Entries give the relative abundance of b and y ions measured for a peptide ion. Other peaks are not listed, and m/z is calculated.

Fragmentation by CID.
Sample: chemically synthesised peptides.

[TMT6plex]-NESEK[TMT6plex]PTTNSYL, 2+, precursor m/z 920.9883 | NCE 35
344.21	6	b1
473.26	15	b2
560.29	8	b3
572.32	4	b6++
597.29	9	y5
622.85	8	b7++
673.37	17	b8++
684.86	4	y10++
689.33	22	b4
698.34	3	y6
730.39	100	b9++
773.91	71	b10++
795.39	17	y7
855.44	70	b11++
1046.59	41	b5
1152.65	14	y8
1244.69	2	b7
1281.69	2	y9
1345.74	2	b8
1368.72	12	y10
1497.76	2	y11

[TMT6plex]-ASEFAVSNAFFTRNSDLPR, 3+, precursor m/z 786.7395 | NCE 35
272.17	1	y2
385.26	18	y3
517.28	3	b3
664.35	3	b4
701.36	1	y6
735.39	5	b5
829.43	2	b13++
834.46	4	b6
847.93	1	y15++
886.45	1	b14++
921.49	5	b7
929.97	1	b15++
985.99	1	y17++
987.48	100	b16++
1029.51	4	y18++
1035.53	2	b8
1044.02	7	b17++
1092.55	3	b18++
1106.57	2	b9

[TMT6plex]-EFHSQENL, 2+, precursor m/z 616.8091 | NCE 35
246.14	1	y2
359.21	3	b1
365.69	2	b4++
375.19	2	y3
429.72	8	b5++
494.24	40	b6++
503.25	2	y4
506.28	4	b2
551.26	100	b7++
590.28	4	y5
643.34	14	b3
727.34	2	y6
730.37	7	b4
858.43	6	b5
987.47	4	b6

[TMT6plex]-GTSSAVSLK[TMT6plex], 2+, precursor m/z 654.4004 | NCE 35
287.19	7	b1
373.75	12	y5++
376.28	81	y1
388.24	11	b2
417.27	2	y6++
460.78	2	y7++
475.27	13	b3
489.36	41	y2
511.31	5	y8++
562.30	27	b4
576.39	80	y3
633.34	100	b5
675.46	28	y4
732.41	49	b6
746.50	23	y5
819.44	45	b7
833.53	16	y6
920.56	18	y7
932.53	22	b8
1021.61	9	y8

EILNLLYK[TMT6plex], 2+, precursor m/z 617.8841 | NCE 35
243.13	3	b2
356.22	3	b3
376.28	55	y1
440.28	5	y5++
470.26	7	b4
496.82	9	y6++
539.34	100	y2
553.36	4	y7++
583.34	27	b5
652.42	56	y3
696.43	29	b6
765.51	9	y4
859.49	15	b7
879.55	10	y5
992.63	2	y6

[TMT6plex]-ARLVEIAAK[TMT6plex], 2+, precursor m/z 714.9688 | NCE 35
301.21	16	b1
376.28	65	y1
399.76	5	b5++
430.28	1	y6++
447.31	44	y2
456.30	5	b6++
457.31	23	b2
486.82	11	y7++
491.82	5	b7++
518.35	41	y3
527.33	7	b8++
564.87	17	y8++
570.39	9	b3
631.43	100	y4
669.46	28	b4
760.48	25	y5
798.50	97	b5
859.55	23	y6
911.59	19	b6
972.63	47	y7
982.62	29	b7
1053.66	47	b8
1128.73	4	y8

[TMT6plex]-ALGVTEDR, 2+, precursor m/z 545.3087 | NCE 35
175.12	42	y1
290.15	97	y2
301.21	17	b1
414.29	20	b2
419.19	2	y3
471.31	13	b3
520.24	5	y4
570.38	30	b4
619.30	3	y5
671.43	21	b5
676.33	18	y6
789.41	18	y7
800.47	100	b6
915.50	87	b7

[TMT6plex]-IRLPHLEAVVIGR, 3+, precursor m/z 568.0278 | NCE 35
175.12	7	y1
232.14	4	y2
250.18	17	b2++
306.72	3	b3++
343.25	11	b1
345.22	11	y3
355.25	4	b4++
423.78	64	b5++
428.77	19	y8++
444.29	31	y4
480.32	54	b6++
497.30	4	y9++
499.36	10	b2
543.36	39	y5
544.84	91	b7++
545.82	59	y10++
580.36	53	b8++
602.36	3	y11++
612.44	6	b3
614.40	74	y6
629.90	100	b9++
679.43	74	b10++
680.41	74	y12++
709.49	4	b4
735.97	33	b11++
743.44	76	y7
764.48	27	b12++
846.55	21	b5
856.53	54	y8
993.58	4	y9
1090.64	11	y10
1203.72	1	y11